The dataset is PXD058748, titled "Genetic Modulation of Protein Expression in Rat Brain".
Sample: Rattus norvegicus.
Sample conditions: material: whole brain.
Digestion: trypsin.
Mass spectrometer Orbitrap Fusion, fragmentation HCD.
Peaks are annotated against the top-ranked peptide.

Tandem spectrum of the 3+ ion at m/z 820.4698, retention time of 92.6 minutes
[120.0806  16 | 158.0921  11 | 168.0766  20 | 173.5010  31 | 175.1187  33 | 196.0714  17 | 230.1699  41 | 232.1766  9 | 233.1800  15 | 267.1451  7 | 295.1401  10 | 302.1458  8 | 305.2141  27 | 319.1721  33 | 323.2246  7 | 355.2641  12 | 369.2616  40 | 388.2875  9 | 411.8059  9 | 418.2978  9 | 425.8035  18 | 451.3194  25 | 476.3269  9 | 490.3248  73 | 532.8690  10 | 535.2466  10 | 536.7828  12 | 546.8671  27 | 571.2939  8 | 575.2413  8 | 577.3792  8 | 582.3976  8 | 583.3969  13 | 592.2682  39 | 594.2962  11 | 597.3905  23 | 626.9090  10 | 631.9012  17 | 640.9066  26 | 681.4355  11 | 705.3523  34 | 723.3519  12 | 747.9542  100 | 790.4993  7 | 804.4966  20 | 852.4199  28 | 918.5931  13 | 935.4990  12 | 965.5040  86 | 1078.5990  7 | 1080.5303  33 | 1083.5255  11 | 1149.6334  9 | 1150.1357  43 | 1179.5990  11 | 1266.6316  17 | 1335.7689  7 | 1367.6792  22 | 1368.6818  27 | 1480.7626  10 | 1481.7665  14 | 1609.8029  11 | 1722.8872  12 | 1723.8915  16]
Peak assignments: y1 +R at 175.1187, y3 +SG at 319.1721, y5 +SE at 535.2466, y6 +G at 592.2682, y7 +L at 705.3523, y8 +F at 852.4199, y9 +L at 965.5040, y10 +D at 1080.5303, y11 +V at 1179.5990, y12 +S at 1266.6316, y13 +T at 1367.6792, y14 +I at 1480.7626, y15 +E at 1609.8029, y16 +I at 1722.8872, b1++ +[TMTpro]-K[TMTpro] at 369.2616, b2++ +I at 425.8035, b3++ +E at 490.3248, b4++ +I at 546.8671, b5++ +T at 597.3905, b6++ +S at 640.9066, b8++ +VD at 747.9542, b9++ +L at 804.4966, y1-NH3 at 158.0921, y3-NH3 at 302.1458, y6-NH3 at 575.2413, b6-H2O++ at 631.9012, b7-H2O++ at 681.4355, immonium F at 120.0806, cleaved tag at 305.2141, y13 M+1 at 1368.6818, y14 M+1 at 1481.7665, y16 M+1 at 1723.8915
First choice: [TMTpro]-K[TMTpro]IEITSVDLFLGSESGR (99%)
Molecular formula: C97[13C]14H185N23[15N]4O34 | Precursor error: -2.1 ppm | Intensity explained: 67% | Neutral mass: 2458.388 Da